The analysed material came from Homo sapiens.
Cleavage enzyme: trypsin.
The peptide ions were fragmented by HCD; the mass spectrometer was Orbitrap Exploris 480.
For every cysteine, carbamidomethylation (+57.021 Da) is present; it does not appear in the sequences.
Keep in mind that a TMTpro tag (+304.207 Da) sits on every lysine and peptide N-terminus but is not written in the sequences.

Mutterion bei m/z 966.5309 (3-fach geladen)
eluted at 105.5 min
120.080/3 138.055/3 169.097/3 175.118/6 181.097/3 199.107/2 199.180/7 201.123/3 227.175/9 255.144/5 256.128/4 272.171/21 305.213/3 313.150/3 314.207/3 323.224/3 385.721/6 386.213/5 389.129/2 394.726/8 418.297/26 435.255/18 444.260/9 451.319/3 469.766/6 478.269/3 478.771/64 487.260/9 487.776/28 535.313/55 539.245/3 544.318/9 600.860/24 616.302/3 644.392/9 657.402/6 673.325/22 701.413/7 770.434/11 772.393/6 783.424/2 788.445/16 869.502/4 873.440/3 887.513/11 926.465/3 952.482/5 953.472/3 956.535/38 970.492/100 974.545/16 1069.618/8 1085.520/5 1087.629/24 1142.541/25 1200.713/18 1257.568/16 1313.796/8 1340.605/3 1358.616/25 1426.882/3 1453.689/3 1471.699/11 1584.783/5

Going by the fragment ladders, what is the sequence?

The neutral mass of the precursor (m/z 966.5309, 3+) is 2896.571 Da.

y series | from C-terminus | start H2O + H+ (19.018):
y1 175.118: +156.100 = R
y2 272.171: +97.053 = P
y3 386.213: +114.042 = N
y4 487.260: +101.047 = T
y5 616.302: +129.042 = E
y6 673.325: +57.023 = G
y7 772.393: +99.068 = V
y8 873.440: +101.047 = T
y9 970.492: +97.052 = P
y10 1085.520: +115.028 = D
y11 1142.541: +57.021 = G
y12 1257.568: +115.027 = D
y13 1358.616: +101.048 = T
y14 1471.699: +113.083 = L/I
y15 1584.783: +113.084 = L/I
From the final y ion to the full peptide (MH+): 1312.80 = residues not identified by this step

The b series goes from the N-terminus, and its starting value is a proton (1.007):
b1 418.297: +417.290 = L/I with the terminal +304.21
b3 644.392: +226.095 = a gap that could be E + P
b4 701.413: +57.021 = G
b5 788.445: +87.032 = S
b6 887.513: +99.068 = V
b7 974.545: +87.032 = S
b8 1087.629: +113.084 = L/I
b9 1200.713: +113.084 = L/I
b10 1313.796: +113.083 = L/I
b11 1426.882: +113.086 = L/I

The steps fix L[226.095]GSVSLLLLLTDGDPTVGETNPR, where a mass stands for residues that they leave open. L = Leu or Ile.

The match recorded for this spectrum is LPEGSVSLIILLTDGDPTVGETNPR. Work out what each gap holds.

226.095 Da is PE, whose residues add up to 226.095.
Its calculated mass is 2896.572 Da, and the precursor gives 2896.571.

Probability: 99%
Peak annotations:
970.492  y9
956.535  b7-H2O
418.297  b1
1358.616  y13
1142.541  y11
1087.629  b8
673.325  y6
272.171  y2
1200.713  b9
974.545  b7
1257.568  y12
788.445  b5
887.513  b6
770.434  b5-H2O
1471.699  y14
487.260  y4
227.175  internal-LI
644.392  b3
1313.796  b10
1069.618  b8-H2O
701.413  b4
199.180  internal-LI-CO
772.393  y7
175.118  y1
255.144  y2-NH3
1584.783  y15
1085.520  y10
952.482  y9-H2O
386.213  y3
869.502  b6-H2O
1426.882  b11
873.440  y8
305.213  cleaved tag
181.097  internal-PT-H2O
313.150  internal-TNP
314.207  internal-SLI
953.472  y9-NH3
201.123  internal-SL
1453.689  y14-H2O
1340.605  y13-H2O
616.302  y5
199.107  internal-PT
389.129  internal-TDGD